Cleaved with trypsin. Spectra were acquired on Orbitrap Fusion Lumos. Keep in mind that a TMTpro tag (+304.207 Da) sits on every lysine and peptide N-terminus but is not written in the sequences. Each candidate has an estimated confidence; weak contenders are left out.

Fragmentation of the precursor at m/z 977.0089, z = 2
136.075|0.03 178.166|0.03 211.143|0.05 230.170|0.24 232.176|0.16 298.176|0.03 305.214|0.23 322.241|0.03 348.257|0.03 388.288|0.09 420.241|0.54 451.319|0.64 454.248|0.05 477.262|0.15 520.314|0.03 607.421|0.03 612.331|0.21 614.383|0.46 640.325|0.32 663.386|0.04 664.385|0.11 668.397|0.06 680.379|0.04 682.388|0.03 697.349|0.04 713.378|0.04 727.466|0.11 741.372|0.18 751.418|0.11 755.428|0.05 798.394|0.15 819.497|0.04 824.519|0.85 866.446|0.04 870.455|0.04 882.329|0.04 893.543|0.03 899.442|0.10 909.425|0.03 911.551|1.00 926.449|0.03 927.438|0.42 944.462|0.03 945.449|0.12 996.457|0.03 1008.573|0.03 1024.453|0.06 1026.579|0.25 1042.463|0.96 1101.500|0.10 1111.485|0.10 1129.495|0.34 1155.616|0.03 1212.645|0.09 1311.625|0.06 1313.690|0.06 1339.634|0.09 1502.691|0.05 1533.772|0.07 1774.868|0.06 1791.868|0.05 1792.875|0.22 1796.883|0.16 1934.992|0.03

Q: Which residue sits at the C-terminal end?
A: It is lysine (K).

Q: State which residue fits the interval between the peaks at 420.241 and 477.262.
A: The peaks are 57.021 apart, matching glycine (G) with residue mass 57.021.

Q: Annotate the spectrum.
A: 136.075 = Y immonium | 211.143 = int. PL | 298.176 = int. SPL | 305.214 = cleaved tag | 420.241 = b1 | 451.319 = y1 | 477.262 = b2 | 612.331 = a3 | 614.383 = y2 | 640.325 = b3 | 713.378 = a4 | 727.466 = y3 | 741.372 = b4 | 798.394 = b5 | 824.519 = y4 | 893.543 = y5-H2O | 899.442 = a6 | 909.425 = b6-H2O | 911.551 = y5 | 927.438 = b6 | 1008.573 = y6-H2O | 1024.453 = b7-H2O | 1026.579 = y6 | 1042.463 = b7 | 1101.500 = a8 | 1111.485 = b8-H2O | 1129.495 = b8 | 1155.616 = y7 | 1212.645 = y8 | 1313.690 = y9 | 1339.634 = b10 | 1502.691 = b11 | 1533.772 = y11

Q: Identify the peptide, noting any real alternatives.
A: {"DGYTGEN(+0.98)SPLYK": "99%"}

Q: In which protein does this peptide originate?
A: Chitinase-like protein 3 (Chil3, O35744), residues 219 to 230; number of other genes with the same peptide: 2.